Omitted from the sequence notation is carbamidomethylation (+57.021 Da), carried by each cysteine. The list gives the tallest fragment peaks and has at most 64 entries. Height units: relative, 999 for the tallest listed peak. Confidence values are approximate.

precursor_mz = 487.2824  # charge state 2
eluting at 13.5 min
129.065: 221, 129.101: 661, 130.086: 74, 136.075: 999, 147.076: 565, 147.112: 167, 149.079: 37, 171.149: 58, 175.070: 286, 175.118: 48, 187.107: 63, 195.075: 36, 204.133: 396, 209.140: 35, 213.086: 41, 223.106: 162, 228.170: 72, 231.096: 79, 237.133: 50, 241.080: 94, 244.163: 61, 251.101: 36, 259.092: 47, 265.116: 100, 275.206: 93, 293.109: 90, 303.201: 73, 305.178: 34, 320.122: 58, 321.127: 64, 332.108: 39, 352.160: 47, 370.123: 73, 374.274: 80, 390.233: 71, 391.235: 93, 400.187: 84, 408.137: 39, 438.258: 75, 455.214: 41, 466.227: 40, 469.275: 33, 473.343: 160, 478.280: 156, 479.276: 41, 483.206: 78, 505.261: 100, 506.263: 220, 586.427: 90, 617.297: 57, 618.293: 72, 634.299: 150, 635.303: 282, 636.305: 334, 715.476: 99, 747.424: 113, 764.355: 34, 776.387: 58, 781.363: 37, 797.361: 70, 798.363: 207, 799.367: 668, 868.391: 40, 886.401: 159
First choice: EEEIVVKK (confidence 0.90)
Chemical formula: C43H76N10O15; Error: +1.1 ppm; Explained intensity: 22%; Bonds covered: 6 of 7
Identified fragments: y1-H2O = 129.101, y1-NH3 = 130.086, y1 = 147.112, a2 = 231.096, b2-H2O = 241.080, b2 = 259.092, y2 = 275.206, b3-H2O = 370.123, y3 = 374.274, y4 = 473.343, precursor-H2O++ = 478.280, b4-H2O = 483.206, y5 = 586.427, y6 = 715.476

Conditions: Sample species: Caenorhabditis elegans. Sample details: material: embryos; treatment: heat stress (26 °C); extract: GFP-Trap immunoprecipitation. Proteolysis was carried out with trypsin. Acquisition details: instrument Orbitrap Exploris 480, fragmentation HCD.